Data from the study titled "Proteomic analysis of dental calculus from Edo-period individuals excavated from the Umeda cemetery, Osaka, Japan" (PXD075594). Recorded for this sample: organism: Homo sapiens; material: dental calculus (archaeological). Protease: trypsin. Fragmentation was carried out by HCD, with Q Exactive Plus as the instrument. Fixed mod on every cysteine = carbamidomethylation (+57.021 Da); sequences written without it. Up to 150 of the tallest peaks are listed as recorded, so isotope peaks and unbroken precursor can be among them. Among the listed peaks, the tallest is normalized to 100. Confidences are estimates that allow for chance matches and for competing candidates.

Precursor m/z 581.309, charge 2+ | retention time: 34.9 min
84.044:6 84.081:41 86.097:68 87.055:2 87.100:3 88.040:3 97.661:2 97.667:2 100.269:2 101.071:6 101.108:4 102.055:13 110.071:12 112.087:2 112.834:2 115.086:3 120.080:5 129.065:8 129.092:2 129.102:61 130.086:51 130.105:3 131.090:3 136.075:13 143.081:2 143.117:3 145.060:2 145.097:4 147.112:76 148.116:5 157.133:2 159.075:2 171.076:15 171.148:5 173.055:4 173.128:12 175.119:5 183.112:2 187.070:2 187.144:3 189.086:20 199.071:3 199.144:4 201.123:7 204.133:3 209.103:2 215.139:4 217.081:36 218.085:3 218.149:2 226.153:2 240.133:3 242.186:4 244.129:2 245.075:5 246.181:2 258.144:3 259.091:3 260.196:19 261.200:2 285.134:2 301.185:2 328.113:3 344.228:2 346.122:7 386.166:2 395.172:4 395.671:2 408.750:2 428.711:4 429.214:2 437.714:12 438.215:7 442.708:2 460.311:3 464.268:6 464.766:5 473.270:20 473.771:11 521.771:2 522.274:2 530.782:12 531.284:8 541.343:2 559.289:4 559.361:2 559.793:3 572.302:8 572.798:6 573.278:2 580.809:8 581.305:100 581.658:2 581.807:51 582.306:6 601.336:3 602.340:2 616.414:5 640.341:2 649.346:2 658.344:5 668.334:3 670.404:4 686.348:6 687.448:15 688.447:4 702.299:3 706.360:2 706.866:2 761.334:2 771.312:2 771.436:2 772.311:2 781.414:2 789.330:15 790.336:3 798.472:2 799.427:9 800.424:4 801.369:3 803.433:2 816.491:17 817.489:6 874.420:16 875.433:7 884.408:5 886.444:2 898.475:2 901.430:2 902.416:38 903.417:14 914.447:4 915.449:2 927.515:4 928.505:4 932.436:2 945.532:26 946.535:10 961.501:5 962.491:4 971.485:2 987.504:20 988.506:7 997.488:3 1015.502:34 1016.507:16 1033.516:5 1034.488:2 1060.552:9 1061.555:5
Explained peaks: 147.11 = y1 +K, 260.20 = y2 +L, 460.31 = y4 +SL, 616.41 = y5 +R, 687.45 = y6 +A, 344.23 = y6²⁺, 816.49 = y7 +E, 408.75 = y7²⁺, 945.53 = y8 +E, 473.27 = y8²⁺, 1060.55 = y9 +D, 530.78 = y9²⁺, 217.08 = b2 +TD, 346.12 = b3 +E, 702.30 = b6 +EAR, 789.33 = b7 +S, 395.17 = b7²⁺, 902.42 = b8 +L, 1015.50 = b9 +L, 129.10 = y1-H2O, 130.09 = y1-NH3, 242.19 = y2-H2O, 798.47 = y7-H2O, 927.52 = y8-H2O, 928.51 = y8-NH3, 464.27 = y8-H2O²⁺, 522.27 = y9-NH3²⁺, 199.07 = b2-H2O, 328.11 = b3-H2O, 772.31 = b7-NH3, 386.17 = b7-H2O²⁺, 884.41 = b8-H2O, 442.71 = b8-H2O²⁺, 997.49 = b9-H2O, 189.09 = a2, 761.33 = a7, 874.42 = a8, 987.50 = a9, 572.30 = parent-H2O²⁺, 581.31 = parent²⁺, 173.13 = int. SL-CO, 183.11 = int. SL-H2O, 201.12 = int. SL, 245.08 = int. DE, 259.09 = int. EE, 84.04 = immonium E-H2O, 84.08 = immonium K-NH3, 86.10 = immonium L/I, 88.04 = immonium D, 101.11 = immonium K, 102.06 = immonium E, 112.09 = immonium R-NH3, 87.10 = immonium L/I isotope, 130.11 = y1-H2O isotope, 131.09 = y1-NH3 isotope, 148.12 = y1 isotope, 218.09 = b2 isotope, 261.20 = y2 isotope, 395.67 = b7²⁺ isotope, 464.77 = y8-H2O²⁺ isotope, 473.77 = y8²⁺ isotope, 531.28 = y9²⁺ isotope, 581.81 = parent²⁺ isotope, 582.31 = parent²⁺ 2nd isotope, 688.45 = y6 isotope, 790.34 = b7 isotope, 817.49 = y7 isotope, 903.42 = b8 isotope, 946.54 = y8 isotope, 988.51 = a9 isotope, 1016.51 = b9 isotope, 1061.56 = y9 isotope
Suggested sequence: TDEEARSLLK
Probability correct: 99%
Next best: none found
Formula: C48H84N14O19
Theoretical neutral mass: 1160.6037 Da
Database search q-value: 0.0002